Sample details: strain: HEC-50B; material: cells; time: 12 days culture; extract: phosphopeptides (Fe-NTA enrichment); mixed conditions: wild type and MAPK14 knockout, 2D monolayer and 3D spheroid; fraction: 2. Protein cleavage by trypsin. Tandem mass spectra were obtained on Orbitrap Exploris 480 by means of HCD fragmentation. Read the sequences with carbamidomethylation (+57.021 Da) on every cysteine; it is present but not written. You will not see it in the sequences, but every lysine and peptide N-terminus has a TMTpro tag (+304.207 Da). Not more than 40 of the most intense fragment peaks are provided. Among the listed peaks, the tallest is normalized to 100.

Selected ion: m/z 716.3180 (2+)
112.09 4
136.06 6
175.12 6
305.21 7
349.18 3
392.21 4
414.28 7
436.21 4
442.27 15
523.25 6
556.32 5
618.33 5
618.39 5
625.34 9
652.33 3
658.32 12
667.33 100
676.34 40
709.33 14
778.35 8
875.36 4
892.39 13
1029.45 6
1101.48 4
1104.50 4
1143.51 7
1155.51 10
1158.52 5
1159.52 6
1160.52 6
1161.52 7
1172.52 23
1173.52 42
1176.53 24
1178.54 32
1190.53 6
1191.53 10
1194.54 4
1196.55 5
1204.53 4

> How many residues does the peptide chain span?
It has 9 residues.

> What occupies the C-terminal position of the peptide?
Arginine (R).

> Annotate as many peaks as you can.
175.12,y1 +R
349.18,y3 +SS
436.21,y4 +S
523.25,y5 +S
709.33,y6 +W
442.27,b1 +H
556.32,b2 +N
778.35,y7-98
892.39,y8-98
625.34,b3-98
414.28,a1
667.33,precursor-98^2+
112.09,Imm-R-17
305.21,tag ion

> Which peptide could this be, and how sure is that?
HNS[Phospho]WSSSSR
Chance of being right: 99%
Competing matches: nothing close

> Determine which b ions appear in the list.
b1 and b2.

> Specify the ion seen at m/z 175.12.
The m/z 175.12 peak is y1, meaning the last residue (R), charge 1+.

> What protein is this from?
Enhancer of mRNA-decapping protein 3 (EDC3, Q96F86), residues 159 to 167.

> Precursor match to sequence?
The error is -3.5 ppm, given a calculated m/z of 716.3205.